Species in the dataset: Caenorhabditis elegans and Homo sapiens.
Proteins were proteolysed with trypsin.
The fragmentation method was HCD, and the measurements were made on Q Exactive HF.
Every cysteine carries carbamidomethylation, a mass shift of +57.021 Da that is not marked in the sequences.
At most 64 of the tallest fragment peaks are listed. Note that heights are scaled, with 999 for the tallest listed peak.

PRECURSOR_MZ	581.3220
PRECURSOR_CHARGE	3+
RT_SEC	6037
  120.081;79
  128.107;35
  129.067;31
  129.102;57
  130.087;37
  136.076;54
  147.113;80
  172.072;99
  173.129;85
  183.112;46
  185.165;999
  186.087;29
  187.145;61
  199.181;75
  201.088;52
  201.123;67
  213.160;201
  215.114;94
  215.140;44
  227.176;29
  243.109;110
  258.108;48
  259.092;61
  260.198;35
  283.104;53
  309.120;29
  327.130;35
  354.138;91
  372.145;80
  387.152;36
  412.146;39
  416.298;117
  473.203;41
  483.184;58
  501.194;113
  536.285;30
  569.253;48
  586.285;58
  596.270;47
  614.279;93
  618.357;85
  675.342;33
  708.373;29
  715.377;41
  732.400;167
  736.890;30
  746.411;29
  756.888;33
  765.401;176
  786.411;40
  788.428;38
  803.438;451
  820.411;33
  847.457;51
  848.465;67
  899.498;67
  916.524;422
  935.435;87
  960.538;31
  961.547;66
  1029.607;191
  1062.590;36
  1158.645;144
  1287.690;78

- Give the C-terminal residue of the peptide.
  K, lysine.

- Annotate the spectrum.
  m/z 147.113: y1 +K
m/z 260.198: y2 +I
m/z 416.298: y3 +R
m/z 618.357: y5 +SD
m/z 732.400: y6 +N
m/z 803.438: y7 +A
m/z 916.524: y8 +I
m/z 1029.607: y9 +I
m/z 1158.645: y10 +E
m/z 1287.690: y11 +E
m/z 708.373: y13^2+ +GA
m/z 736.890: y14^2+ +G
m/z 765.401: y15^2+ +G
m/z 213.160: b2 +LV
m/z 129.102: y1-H2O
m/z 130.087: y1-NH3
m/z 715.377: y6-NH3
m/z 786.411: y7-NH3
m/z 899.498: y8-NH3
m/z 756.888: y15-NH3^2+
m/z 185.165: a2
m/z 129.067: int. GA
m/z 172.072: int. GGG
m/z 186.087: int. AN
m/z 199.181: int. II-CO
m/z 201.088: int. AE
m/z 227.176: int. II
m/z 243.109: int. GGGA
m/z 258.108: int. GAE
m/z 259.092: int. EE
m/z 387.152: int. GAEE

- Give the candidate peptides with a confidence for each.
  LVGGGAEEIIANSDRIK, probability 99%